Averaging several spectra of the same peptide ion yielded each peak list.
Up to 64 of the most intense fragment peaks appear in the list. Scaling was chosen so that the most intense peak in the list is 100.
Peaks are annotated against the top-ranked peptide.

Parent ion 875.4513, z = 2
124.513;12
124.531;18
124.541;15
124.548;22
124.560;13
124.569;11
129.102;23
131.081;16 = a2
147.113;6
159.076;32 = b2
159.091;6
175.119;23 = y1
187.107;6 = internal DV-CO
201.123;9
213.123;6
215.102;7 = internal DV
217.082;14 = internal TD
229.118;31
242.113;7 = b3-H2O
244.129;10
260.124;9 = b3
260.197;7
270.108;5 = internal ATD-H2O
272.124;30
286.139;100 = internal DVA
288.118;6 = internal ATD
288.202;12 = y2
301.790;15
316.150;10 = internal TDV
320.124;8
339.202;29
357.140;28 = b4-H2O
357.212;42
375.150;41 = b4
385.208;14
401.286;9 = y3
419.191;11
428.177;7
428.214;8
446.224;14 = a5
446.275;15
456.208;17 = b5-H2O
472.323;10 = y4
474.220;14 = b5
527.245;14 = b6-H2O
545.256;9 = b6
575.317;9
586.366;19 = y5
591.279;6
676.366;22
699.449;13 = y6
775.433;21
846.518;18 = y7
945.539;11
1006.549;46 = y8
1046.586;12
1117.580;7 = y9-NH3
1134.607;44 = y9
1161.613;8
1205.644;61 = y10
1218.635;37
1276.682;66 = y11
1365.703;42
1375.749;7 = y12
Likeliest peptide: SATDVAAQC(+57.02)FLNALIR (99%)
Modifications: carbamidomethylation on C9; Chemical formula: C75H124N22O24S; Calculated mass: 1748.8880 Da; Stretches of unproven order: S1-A2

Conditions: The material is from Escherichia coli. Fragmented by HCD.